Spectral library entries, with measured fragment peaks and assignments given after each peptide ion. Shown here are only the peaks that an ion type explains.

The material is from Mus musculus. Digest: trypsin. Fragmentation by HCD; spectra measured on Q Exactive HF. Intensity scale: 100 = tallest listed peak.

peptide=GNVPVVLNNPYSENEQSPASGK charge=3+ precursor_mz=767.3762
101.071	6% [immonium Q]
129.102	19% [y_1-H2O]
130.086	10% [y_1-NH3]
136.076	10% [immonium Y]
147.113	14% [y_1]
155.045	15% [b_2-NH3]
172.072	100% [b_2]
204.134	16% [y_2]
243.146	16% [a_3]
271.140	20% [b_3]
291.166	20% [y_3]
296.197	25% [int. VPV]
409.283	7% [int. PVVL]
441.247	7% [y_5-H2O]
459.255	43% [y_5]
467.264	8% [b_5]
546.288	32% [y_6]
566.332	9% [b_6]
657.328	8% [y_7-NH3]
674.351	15% [y_7]
688.811	6% [y_13-NH3++]
697.317	9% [y_13++]
803.390	10% [y_8]
907.504	7% [b_9]
917.429	16% [y_9]
987.535	10% [b_10-NH3]
1015.497	7% [y_19++]
1046.490	8% [y_10]
1133.510	22% [y_11]
1393.614	16% [y_13]
Posterior probability: 99%

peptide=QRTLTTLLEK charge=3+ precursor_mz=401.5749
101.071	9% [a_1]
102.055	36% [immonium E]
112.087	10% [immonium R-NH3]
129.102	82% [y_1-H2O]
130.086	65% [y_1-NH3]
147.113	100% [y_1]
184.605	15% [b_3-H2O++]
258.145	54% [y_2-H2O]
268.140	16% [b_2-NH3]
276.155	45% [y_2]
285.167	14% [b_2]
292.164	14% [b_5-NH3++]
342.192	25% [b_6-H2O++]
358.222	12% [a_3]
369.189	21% [b_3-NH3]
386.219	39% [b_3]
389.239	68% [y_3]
399.227	9% [b_7-NH3++]
455.274	12% [b_8-H2O++]
482.270	19% [b_4-NH3]
499.299	48% [b_4]
502.326	47% [y_4]
582.335	26% [b_5-H2O]
600.350	18% [b_5]
603.372	41% [y_5]
683.383	19% [b_6-H2O]
701.395	18% [b_6]
704.417	13% [y_6]
797.455	12% [b_7-NH3]
Posterior probability: 99%